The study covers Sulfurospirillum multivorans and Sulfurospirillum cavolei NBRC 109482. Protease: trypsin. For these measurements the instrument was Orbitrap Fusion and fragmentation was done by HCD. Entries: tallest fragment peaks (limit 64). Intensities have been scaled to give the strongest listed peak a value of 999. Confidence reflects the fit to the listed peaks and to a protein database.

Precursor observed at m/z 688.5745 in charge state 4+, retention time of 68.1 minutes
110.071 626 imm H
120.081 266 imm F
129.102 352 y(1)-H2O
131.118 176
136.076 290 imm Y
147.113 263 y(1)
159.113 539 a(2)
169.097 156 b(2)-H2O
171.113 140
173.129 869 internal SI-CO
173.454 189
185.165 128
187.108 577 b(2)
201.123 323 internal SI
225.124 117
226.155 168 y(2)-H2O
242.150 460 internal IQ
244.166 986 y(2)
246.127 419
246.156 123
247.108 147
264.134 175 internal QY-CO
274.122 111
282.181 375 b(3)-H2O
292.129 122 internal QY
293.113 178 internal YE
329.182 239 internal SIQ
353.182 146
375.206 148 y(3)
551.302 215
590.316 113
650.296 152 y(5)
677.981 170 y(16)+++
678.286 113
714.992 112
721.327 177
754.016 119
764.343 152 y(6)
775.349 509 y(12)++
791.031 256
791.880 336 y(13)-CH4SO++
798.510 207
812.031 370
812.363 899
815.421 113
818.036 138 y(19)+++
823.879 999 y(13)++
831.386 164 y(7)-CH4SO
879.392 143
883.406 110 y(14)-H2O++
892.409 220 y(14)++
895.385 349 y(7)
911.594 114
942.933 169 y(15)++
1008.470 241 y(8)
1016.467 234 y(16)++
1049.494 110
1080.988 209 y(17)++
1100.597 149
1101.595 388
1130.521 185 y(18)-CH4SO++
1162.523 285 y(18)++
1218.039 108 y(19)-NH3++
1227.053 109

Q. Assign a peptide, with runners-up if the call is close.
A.
- VSIQYEFTHPFEQHLMNM[+15.9949]QMPK | 0.90
- VSIQYEFTHPFEQHLMNMQM[+15.9949]PK | 0.10
The doubt is over which residue is modified.